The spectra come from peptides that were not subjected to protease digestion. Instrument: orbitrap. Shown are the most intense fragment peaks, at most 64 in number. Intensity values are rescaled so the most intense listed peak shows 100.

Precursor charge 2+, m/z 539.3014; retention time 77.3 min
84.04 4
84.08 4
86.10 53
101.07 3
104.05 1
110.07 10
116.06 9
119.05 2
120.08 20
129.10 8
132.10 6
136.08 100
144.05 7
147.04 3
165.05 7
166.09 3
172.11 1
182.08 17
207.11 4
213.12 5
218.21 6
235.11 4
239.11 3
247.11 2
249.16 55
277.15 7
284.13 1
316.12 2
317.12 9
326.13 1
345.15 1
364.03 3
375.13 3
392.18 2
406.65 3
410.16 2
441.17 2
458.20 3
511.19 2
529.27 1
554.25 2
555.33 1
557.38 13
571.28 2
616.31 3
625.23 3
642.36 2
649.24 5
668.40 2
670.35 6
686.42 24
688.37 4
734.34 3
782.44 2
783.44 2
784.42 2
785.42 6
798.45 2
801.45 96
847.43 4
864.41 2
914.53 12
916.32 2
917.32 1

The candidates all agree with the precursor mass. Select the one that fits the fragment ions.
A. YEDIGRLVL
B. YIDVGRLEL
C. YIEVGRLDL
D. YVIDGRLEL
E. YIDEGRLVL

Option: E; peptide: YIDEGRLVL. How many b and y ions match? 5 for A, 6 for B, 4 for C, 2 for D and 9 for E.

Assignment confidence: 99%
Peak assignments:
y1: 132.10
y5: 557.38
y6: 686.42
y7: 801.45
y8: 914.53
b2: 277.15
b3: 392.18
b6: 734.34
b7: 847.43
y6-H2O: 668.40
y7-H2O: 783.44
y7-NH3: 784.42
a2: 249.16
internal-DEGR: 458.20
imm(E-H2O): 84.04
imm(L/I): 86.10
imm(Y): 136.08